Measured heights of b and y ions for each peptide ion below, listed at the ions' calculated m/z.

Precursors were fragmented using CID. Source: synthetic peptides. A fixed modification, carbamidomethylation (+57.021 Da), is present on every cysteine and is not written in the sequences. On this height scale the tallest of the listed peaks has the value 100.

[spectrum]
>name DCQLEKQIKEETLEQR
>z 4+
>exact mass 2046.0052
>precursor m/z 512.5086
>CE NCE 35
mz 1273.675 abund 1 = y10
mz 1145.616 abund 1 = y9
mz 1143.583 abund 1 = b9
mz 1032.532 abund 1 = y8
mz 1015.488 abund 8 = b8
mz 966.496 abund 1 = y15 2+
mz 904.437 abund 1 = y7
mz 902.404 abund 3 = b7
mz 886.481 abund 1 = y14 2+
mz 872.925 abund 1 = b14 2+
mz 822.452 abund 1 = y13 2+
mz 808.403 abund 22 = b13 2+
mz 775.394 abund 2 = y6
mz 774.345 abund 2 = b6
mz 751.861 abund 100 = b12 2+
mz 701.388 abund 17 = y11 2+
mz 701.338 abund 17 = b11 2+
mz 646.352 abund 18 = y5
mz 646.250 abund 18 = b5
mz 637.341 abund 7 = y10 2+
mz 636.816 abund 7 = b10 2+
mz 591.323 abund 32 = y14 3+
mz 582.286 abund 12 = b14 3+
mz 573.312 abund 10 = y9 2+
mz 572.295 abund 3 = b9 2+
mz 548.637 abund 7 = y13 3+
mz 545.304 abund 23 = y4
mz 539.271 abund 9 = b13 3+
mz 517.208 abund 5 = b4
mz 516.770 abund 2 = y8 2+
mz 508.247 abund 1 = b8 2+
mz 501.577 abund 30 = b12 3+
mz 467.928 abund 19 = y11 3+
mz 467.894 abund 19 = b11 3+
mz 452.722 abund 4 = y7 2+
mz 451.705 abund 6 = b7 2+
mz 432.220 abund 87 = y3
mz 425.230 abund 2 = y10 3+
mz 424.880 abund 2 = b10 3+
mz 404.123 abund 3 = b3
mz 388.201 abund 2 = y6 2+
mz 387.676 abund 5 = b6 2+
mz 382.544 abund 2 = y9 3+
mz 323.680 abund 1 = y5 2+
mz 303.178 abund 27 = y2
mz 276.065 abund 5 = b2
mz 273.156 abund 11 = y4 2+
mz 216.614 abund 3 = y3 2+
mz 175.119 abund 4 = y1
mz 152.092 abund 1 = y2 2+

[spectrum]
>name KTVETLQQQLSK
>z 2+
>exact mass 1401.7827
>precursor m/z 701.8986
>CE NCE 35
mz 1274.695 abund 91 = y11
mz 1256.684 abund 39 = b11
mz 1173.647 abund 61 = y10
mz 1169.652 abund 53 = b10
mz 1074.579 abund 60 = y9
mz 1056.568 abund 28 = b9
mz 945.536 abund 100 = y8
mz 928.510 abund 22 = b8
mz 844.489 abund 41 = y7
mz 800.451 abund 26 = b7
mz 731.405 abund 48 = y6
mz 672.393 abund 25 = b6
mz 628.846 abund 15 = b11 2+
mz 603.346 abund 39 = y5
mz 587.327 abund 9 = y10 2+
mz 585.330 abund 13 = b10 2+
mz 559.309 abund 9 = b5
mz 537.793 abund 4 = y9 2+
mz 528.788 abund 1 = b9 2+
mz 475.287 abund 21 = y4
mz 473.272 abund 2 = y8 2+
mz 464.759 abund 2 = b8 2+
mz 458.261 abund 25 = b4
mz 422.748 abund 1 = y7 2+
mz 400.729 abund 2 = b7 2+
mz 347.229 abund 13 = y3
mz 329.218 abund 4 = b3
mz 234.145 abund 18 = y2
mz 230.150 abund 5 = b2

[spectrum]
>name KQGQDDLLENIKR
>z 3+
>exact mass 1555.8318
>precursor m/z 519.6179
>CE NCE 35
mz 1300.686 abund 1 = y11
mz 1254.632 abund 2 = b11
mz 1243.664 abund 1 = y10
mz 1141.548 abund 2 = b10
mz 1115.605 abund 3 = y9
mz 1027.505 abund 5 = b9
mz 1000.579 abund 3 = y8
mz 898.463 abund 12 = b8
mz 885.552 abund 5 = y7
mz 785.379 abund 42 = b7
mz 772.468 abund 24 = y6
mz 714.876 abund 51 = y12 2+
mz 691.867 abund 1 = b12 2+
mz 672.295 abund 33 = b6
mz 659.383 abund 64 = y5
mz 650.846 abund 100 = y11 2+
mz 627.820 abund 2 = b11 2+
mz 622.336 abund 4 = y10 2+
mz 571.278 abund 4 = b10 2+
mz 558.306 abund 8 = y9 2+
mz 557.268 abund 8 = b5
mz 530.341 abund 38 = y4
mz 514.256 abund 76 = b9 2+
mz 500.793 abund 30 = y8 2+
mz 449.735 abund 3 = b8 2+
mz 443.279 abund 51 = y7 2+
mz 442.241 abund 1 = b4
mz 416.298 abund 12 = y3
mz 393.193 abund 2 = b7 2+
mz 386.737 abund 22 = y6 2+
mz 336.651 abund 2 = b6 2+
mz 330.195 abund 9 = y5 2+
mz 314.182 abund 2 = b3
mz 303.214 abund 13 = y2
mz 279.138 abund 1 = b5 2+
mz 265.674 abund 11 = y4 2+
mz 257.161 abund 4 = b2
mz 208.653 abund 1 = y3 2+
mz 175.119 abund 11 = y1
mz 152.111 abund 1 = y2 2+

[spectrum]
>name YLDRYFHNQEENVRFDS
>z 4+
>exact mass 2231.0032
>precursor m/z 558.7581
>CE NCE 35
mz 1109.516 abund 1 = b8
mz 1006.474 abund 1 = b15 2+
mz 995.473 abund 1 = b7
mz 995.443 abund 1 = y8
mz 978.435 abund 1 = y15 2+
mz 932.940 abund 1 = b14 2+
mz 866.400 abund 5 = y7
mz 858.414 abund 1 = b6
mz 854.889 abund 1 = b13 2+
mz 805.355 abund 91 = b12 2+
mz 761.339 abund 1 = y12 2+
mz 748.334 abund 100 = b11 2+
mz 737.358 abund 69 = y6
mz 690.321 abund 5 = y16 3+
mz 687.805 abund 5 = y11 2+
mz 683.812 abund 43 = b10 2+
mz 652.626 abund 15 = y15 3+
mz 623.315 abund 40 = y5
mz 619.291 abund 19 = b9 2+
mz 619.276 abund 19 = y10 2+
mz 614.284 abund 2 = y14 3+
mz 562.254 abund 1 = y9 2+
mz 562.250 abund 1 = y13 3+
mz 548.283 abund 1 = b4
mz 524.246 abund 99 = y4
mz 498.240 abund 2 = b7 2+
mz 498.225 abund 2 = y8 2+
mz 433.704 abund 4 = y7 2+
mz 413.196 abund 3 = b9 3+
mz 392.182 abund 2 = b3
mz 370.510 abund 1 = b8 3+
mz 369.182 abund 18 = y6 2+
mz 368.145 abund 8 = y3
mz 356.177 abund 1 = b5 2+
mz 332.496 abund 1 = b7 3+
mz 312.161 abund 3 = y5 2+
mz 277.155 abund 8 = b2
mz 274.645 abund 1 = b4 2+
mz 262.627 abund 1 = y4 2+
mz 221.077 abund 3 = y2

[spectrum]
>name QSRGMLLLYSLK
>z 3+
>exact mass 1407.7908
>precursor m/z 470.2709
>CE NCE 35
mz 899.513 abund 2 = b8
mz 849.544 abund 3 = y7
mz 786.429 abund 19 = b7
mz 736.460 abund 38 = y6
mz 673.345 abund 22 = b6
mz 640.873 abund 13 = y11 2+
mz 623.376 abund 100 = y5
mz 597.357 abund 6 = y10 2+
mz 560.261 abund 7 = b5
mz 531.792 abund 4 = b9 2+
mz 519.307 abund 2 = y9 2+
mz 510.292 abund 88 = y4
mz 450.260 abund 27 = b8 2+
mz 429.220 abund 1 = b4
mz 425.276 abund 9 = y7 2+
mz 393.718 abund 33 = b7 2+
mz 372.199 abund 2 = b3
mz 368.734 abund 28 = y6 2+
mz 347.229 abund 13 = y3
mz 337.176 abund 14 = b6 2+
mz 312.192 abund 27 = y5 2+
mz 280.634 abund 3 = b5 2+
mz 260.197 abund 5 = y2
mz 255.650 abund 3 = y4 2+
mz 216.098 abund 2 = b2
mz 215.114 abund 1 = b4 2+
mz 186.603 abund 2 = b3 2+
mz 174.118 abund 1 = y3 2+
mz 147.113 abund 3 = y1